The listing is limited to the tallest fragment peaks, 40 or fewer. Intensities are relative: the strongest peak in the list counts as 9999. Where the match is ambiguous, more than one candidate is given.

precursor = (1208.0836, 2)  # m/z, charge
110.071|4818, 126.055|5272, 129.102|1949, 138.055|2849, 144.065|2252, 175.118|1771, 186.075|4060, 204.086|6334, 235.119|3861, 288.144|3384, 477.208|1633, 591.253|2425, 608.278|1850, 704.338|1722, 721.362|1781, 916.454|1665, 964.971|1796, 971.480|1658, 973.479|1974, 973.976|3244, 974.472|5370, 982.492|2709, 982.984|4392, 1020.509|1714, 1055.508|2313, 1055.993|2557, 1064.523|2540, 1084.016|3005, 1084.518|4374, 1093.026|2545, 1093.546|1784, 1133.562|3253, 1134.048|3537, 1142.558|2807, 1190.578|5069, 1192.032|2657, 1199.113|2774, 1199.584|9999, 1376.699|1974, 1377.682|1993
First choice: QDLHNINKARGEPDIFDYGVN
Assignment confidence: low
Ion assignments:
110.071|4818 "H immonium", 126.055|5272 "?", 129.102|1949 "?", 138.055|2849 "?", 144.065|2252 "?", 175.118|1771 "?", 186.075|4060 "?", 204.086|6334 "?", 235.119|3861 "?", 288.144|3384 "?", 477.208|1633 "b4-NH3", 591.253|2425 "b5-NH3", 608.278|1850 "b5", 704.338|1722 "b6-NH3", 721.362|1781 "b6", 916.454|1665 "b16-NH3 2+", 964.971|1796 "?", 971.480|1658 "?", 973.479|1974 "b17-H2O 2+", 973.976|3244 "b17-NH3 2+", 974.472|5370 "b17-NH3 2+ isotope", 982.492|2709 "b17 2+", 982.984|4392 "?", 1020.509|1714 "?", 1055.508|2313 "b18-NH3 2+", 1055.993|2557 "?", 1064.523|2540 "?", 1084.016|3005 "b19-NH3 2+", 1084.518|4374 "b19-NH3 2+ isotope", 1093.026|2545 "?", 1093.546|1784 "?", 1133.562|3253 "b20-NH3 2+", 1134.048|3537 "?", 1142.558|2807 "?", 1190.578|5069 "?", 1192.032|2657 "?", 1199.113|2774 "?", 1199.584|9999 "prec-NH3 2+", 1376.699|1974 "b12", 1377.682|1993 "?"

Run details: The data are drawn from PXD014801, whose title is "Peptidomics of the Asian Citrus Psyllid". Species: Diaphorina citri. The study develops methods to extract endogenous peptides from the Asian citrus psyllid, the insect vector of the bacteria causing Huanglongbing, and describes its native peptidome with a focus on candidate neuropeptides. Phenol, chloroform/methanol and TCA/acetone extraction methods were compared. The peptides were measured without protease digestion. The peptides were measured on Orbitrap Fusion Lumos.